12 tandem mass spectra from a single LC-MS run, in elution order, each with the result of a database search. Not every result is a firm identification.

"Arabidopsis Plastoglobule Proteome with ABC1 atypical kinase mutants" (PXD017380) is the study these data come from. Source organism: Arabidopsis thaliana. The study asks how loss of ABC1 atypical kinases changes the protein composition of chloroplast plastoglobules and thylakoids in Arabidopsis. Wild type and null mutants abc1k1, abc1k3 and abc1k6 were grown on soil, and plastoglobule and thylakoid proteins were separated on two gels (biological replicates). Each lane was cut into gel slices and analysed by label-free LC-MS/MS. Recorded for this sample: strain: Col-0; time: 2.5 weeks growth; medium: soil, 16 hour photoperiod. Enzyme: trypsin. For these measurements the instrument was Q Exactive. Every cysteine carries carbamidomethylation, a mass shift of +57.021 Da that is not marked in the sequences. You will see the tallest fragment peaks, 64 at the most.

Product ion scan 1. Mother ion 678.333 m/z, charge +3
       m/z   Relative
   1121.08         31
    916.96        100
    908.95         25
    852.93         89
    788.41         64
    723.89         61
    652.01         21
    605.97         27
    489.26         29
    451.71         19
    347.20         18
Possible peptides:
* AEQEESERINSATVAAAEK: 0.90
Matched peaks: y3 347.20, y5 489.26, y14^2 723.89, y15^2 788.41, y16^2 852.93, y17^2 916.96

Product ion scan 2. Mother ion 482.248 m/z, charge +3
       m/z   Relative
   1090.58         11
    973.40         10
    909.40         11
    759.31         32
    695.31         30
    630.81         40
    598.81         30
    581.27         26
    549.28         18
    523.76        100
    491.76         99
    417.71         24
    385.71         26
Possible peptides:
* ALVDPDGAM[Oxidation]RDIR: 0.90
Matched peaks: y7-64^2 385.71, y7^2 417.71, y9^2 523.76, y10^2 581.27, y11-64^2 598.81, y11^2 630.81

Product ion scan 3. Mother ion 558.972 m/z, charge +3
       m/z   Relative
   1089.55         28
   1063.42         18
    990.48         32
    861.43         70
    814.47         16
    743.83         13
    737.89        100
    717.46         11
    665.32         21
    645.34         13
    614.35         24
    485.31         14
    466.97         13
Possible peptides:
* SISGLKVEPVENSTSK: 0.90
Matched peaks: y6 665.32, y14^2 737.89, b8 814.47, y8 861.43, y9 990.48, y10 1089.55

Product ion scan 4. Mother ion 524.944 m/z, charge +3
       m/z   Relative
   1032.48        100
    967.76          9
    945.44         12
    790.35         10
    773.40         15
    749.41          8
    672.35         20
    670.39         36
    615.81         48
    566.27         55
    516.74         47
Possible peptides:
* GATLVVSGDGRYYSK: 0.90
Matched peaks: y9^2 516.74, y10^2 566.27, y11^2 615.81, y12^2 672.35, y6 773.40, y8 945.44, y9 1032.48

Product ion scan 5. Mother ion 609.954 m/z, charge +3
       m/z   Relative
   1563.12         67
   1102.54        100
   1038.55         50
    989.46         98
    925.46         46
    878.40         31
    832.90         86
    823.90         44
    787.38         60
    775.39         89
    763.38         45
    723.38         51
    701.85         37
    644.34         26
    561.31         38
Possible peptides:
* YDFDGKLAMSM[Oxidation]TAHPK: 0.85
* YDFDGKLAM[Oxidation]SMTAHPK: 0.05
Matched peaks (best match): y12^2 644.34, y13^2 701.85, y7-64 723.38, y14^2 775.39, y7 787.38, y15-18^2 823.90, y15^2 832.90, y9-64 925.46, y9 989.46, y10-64 1038.55, y10 1102.54

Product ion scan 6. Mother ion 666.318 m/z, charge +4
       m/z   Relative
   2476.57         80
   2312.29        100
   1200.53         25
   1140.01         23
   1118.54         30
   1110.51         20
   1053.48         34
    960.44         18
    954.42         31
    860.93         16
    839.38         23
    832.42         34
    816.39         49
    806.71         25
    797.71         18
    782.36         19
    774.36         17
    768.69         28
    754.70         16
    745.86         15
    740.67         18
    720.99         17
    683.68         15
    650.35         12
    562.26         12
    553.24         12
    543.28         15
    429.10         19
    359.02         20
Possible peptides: unassigned

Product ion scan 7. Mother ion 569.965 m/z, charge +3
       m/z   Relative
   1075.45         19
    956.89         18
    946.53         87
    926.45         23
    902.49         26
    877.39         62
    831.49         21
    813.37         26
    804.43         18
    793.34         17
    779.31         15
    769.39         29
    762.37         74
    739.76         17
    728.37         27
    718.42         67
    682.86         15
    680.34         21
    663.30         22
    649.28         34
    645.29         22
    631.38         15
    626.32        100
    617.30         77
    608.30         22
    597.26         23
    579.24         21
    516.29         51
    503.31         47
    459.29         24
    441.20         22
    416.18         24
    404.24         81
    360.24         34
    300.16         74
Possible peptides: not identified

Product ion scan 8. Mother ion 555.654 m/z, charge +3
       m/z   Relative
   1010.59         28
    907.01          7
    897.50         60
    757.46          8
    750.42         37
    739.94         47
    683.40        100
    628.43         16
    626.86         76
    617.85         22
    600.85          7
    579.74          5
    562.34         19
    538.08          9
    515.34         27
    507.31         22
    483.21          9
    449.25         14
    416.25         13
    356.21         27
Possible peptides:
* DALIELLFKDGKFR: 0.99
Matched peaks: y7^2 449.25, y4 507.31, y9^2 562.34, y10-18^2 617.85, y10^2 626.86, y11^2 683.40, y12^2 739.94, y6 750.42, y7 897.50, y8 1010.59

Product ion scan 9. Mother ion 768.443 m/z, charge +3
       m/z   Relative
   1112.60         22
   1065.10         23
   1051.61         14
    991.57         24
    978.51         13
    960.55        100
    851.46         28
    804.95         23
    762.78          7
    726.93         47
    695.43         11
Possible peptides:
* VQRPQIEPIIYRDLFLFR: 0.90
Matched peaks: y5 695.43, y11^2 726.93, b13^2 804.95, b7 851.46, y15^2 960.55, b16^2 991.57, b17^2 1065.10, y8-17 1112.60

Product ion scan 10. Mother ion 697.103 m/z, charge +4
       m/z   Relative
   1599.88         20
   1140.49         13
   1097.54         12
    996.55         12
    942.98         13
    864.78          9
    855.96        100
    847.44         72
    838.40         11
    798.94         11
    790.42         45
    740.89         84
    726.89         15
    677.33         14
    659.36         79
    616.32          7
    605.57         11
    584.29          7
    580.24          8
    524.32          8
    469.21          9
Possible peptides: not identified

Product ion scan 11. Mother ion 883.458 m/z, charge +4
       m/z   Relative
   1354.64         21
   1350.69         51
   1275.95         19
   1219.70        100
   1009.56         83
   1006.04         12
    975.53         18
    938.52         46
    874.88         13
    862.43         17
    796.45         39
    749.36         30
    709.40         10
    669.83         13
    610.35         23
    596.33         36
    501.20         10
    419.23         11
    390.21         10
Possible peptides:
* FIEAELGAPISVMYKEFEEQPIAAASLGQVHR: 0.90
Matched peaks: b3 390.21, y5 596.33, y12^2 610.35, y6 709.40, y7 796.45, y9 938.52, y10 1009.56, y12 1219.70, y24^2 1350.69

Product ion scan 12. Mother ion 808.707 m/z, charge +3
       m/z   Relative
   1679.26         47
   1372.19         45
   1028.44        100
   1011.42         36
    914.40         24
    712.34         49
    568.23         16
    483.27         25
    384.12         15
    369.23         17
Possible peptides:
* SLTDFLTEAGDFVNSDGGDGGPPR: 0.60
Matched peaks: y3 369.23, y5 483.27, y8 712.34, y10 914.40, y11-17 1011.42, y11 1028.44